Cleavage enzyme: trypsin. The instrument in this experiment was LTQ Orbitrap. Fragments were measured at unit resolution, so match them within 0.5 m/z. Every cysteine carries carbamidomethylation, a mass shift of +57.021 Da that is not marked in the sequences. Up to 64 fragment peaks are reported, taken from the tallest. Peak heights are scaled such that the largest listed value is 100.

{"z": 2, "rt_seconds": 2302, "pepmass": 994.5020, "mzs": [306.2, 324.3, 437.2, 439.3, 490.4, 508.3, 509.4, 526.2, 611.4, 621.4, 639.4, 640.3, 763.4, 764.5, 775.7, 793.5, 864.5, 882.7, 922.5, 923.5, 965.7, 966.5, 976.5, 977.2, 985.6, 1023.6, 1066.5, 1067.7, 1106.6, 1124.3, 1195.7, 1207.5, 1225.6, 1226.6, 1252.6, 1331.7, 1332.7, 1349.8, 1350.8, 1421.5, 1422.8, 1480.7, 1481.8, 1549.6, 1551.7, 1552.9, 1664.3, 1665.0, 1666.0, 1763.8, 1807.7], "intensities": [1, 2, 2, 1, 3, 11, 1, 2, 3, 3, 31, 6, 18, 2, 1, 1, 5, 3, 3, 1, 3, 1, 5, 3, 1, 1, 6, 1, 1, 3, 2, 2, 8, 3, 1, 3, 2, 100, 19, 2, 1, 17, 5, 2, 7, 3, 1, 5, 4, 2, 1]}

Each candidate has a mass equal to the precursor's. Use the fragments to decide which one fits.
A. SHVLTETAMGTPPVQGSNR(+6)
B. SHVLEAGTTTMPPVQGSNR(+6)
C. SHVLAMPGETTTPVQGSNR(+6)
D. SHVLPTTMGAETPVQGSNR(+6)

(C)
In terms of matched b and y ions, the counts are 14 for A, 14 for B, 26 for C and 16 for D.

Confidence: confident, 99%
Interpreted peaks: 439.3 y4, 763.4 y7, 864.5 y8, 965.7 y9, 1066.5 y10, 1349.8 y13, 1480.7 y14, 1551.7 y15, 1665.0 y16, 882.7 y17++, 324.3 b3, 437.2 b4, 508.3 b5, 639.4 b6, 922.5 b9, 1023.6 b10, 1225.6 b12, 1549.6 b15, 1331.7 y13-H2O, 490.4 b5-H2O, 621.4 b6-H2O, 1106.6 b11-H2O, 1207.5 b12-H2O, 611.4 a6, 509.4 b5 13C, 640.3 b6 13C, 764.5 y7 13C, 923.5 b9 13C, 966.5 y9 13C, 1226.6 b12 13C, 1350.8 y13 13C, 1481.8 y14 13C, 1552.9 y15 13C, 1666.0 y16 13C